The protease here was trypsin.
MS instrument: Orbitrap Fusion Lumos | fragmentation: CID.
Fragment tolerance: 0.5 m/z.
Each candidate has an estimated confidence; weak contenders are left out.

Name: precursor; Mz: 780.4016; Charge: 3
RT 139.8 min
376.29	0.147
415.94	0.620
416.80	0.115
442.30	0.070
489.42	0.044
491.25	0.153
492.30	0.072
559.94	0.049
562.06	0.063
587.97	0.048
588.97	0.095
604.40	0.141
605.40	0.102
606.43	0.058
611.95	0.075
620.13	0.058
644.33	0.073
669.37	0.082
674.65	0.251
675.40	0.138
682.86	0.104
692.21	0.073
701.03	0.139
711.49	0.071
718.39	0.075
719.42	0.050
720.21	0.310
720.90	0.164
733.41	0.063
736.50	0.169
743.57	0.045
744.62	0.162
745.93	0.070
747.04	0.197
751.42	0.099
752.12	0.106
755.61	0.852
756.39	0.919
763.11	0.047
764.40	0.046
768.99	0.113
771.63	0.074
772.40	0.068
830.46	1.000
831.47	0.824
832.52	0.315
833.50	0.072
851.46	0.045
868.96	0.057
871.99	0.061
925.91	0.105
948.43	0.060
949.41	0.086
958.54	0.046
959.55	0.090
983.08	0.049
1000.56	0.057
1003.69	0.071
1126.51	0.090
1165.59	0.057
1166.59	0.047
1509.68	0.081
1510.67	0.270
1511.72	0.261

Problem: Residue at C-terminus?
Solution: That is lysine (K).

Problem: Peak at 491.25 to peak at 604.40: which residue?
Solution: Spacing 113.15 -> leucine or isoleucine (L/I), residue mass 113.08.

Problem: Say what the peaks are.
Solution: 376.29 -> y1+, 491.25 -> y2+, 604.40 -> y3+, 733.41 -> y4+, 830.46 -> y5+, 415.94 -> y5++, 958.54 -> y7+, 559.94 -> y8++, 949.41 -> y15++, 442.30 -> b2+, 718.39 -> b4+, 948.43 -> b6+, 720.21 -> b11++, 1509.68 -> b12+, 755.61 -> b12++

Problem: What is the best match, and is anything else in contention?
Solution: {"[TMT6plex]-VLYLDDSEGC[Carbamidomethyl]GAPELDK[TMT6plex]": "confident, 99%"}

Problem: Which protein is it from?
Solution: Protein Tob2 (TOB2, Q14106), residues 111 to 127.

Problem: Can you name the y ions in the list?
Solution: y1, y2, y3, y4, y5, y7, y8 and y15.

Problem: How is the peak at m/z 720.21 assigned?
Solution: The peak at m/z 720.21 comes from b11++, that is, the first 11 residues (VLYLDDSEGCG), charge 2+.

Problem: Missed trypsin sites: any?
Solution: The peptide contains none.